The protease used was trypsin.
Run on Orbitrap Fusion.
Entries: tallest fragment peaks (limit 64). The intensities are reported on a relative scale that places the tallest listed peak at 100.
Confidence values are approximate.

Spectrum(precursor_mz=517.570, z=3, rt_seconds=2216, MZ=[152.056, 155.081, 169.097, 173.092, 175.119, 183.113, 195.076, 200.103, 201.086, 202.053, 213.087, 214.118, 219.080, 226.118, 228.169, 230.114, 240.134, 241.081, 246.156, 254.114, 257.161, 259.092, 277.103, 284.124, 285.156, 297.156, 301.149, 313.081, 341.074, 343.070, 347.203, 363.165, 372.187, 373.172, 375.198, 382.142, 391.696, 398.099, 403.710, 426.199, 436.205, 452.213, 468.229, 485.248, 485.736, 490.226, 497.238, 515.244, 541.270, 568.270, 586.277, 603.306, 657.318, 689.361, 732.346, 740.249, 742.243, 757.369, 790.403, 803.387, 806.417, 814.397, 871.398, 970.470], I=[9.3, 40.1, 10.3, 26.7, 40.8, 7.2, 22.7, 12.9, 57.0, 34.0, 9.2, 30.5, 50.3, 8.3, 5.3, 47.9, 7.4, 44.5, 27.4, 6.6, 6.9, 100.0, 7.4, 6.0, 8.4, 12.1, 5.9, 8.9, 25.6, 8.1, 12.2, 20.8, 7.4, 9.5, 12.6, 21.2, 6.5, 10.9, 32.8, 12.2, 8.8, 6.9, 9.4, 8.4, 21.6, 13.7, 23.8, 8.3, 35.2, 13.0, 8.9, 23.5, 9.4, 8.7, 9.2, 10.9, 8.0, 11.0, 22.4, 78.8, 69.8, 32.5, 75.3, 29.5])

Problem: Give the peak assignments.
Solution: 155.081 b2-CH4SO+ | 175.119 y1+ | 214.118 internal-VGG | 219.080 b2+ | 246.156 y2+ | 285.156 internal-QVG | 347.203 y3+ | 363.165 internal-YAQ | 382.142 b3+ | 436.205 y9++ | 485.736 y10++ | 757.369 y7+ | 871.398 y9+ | 970.470 y10+

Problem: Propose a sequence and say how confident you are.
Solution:
  AM[Oxidation]YAQVGGSEGHTAR | 99%
Probably co-isolated: TQAEIDEAR, 2+, precursor 516.75. Ions: 230.114 b2+ | 301.149 b3+ | 375.198 y3+ | 490.226 y4+ | 603.306 y5+ | 803.387 y7+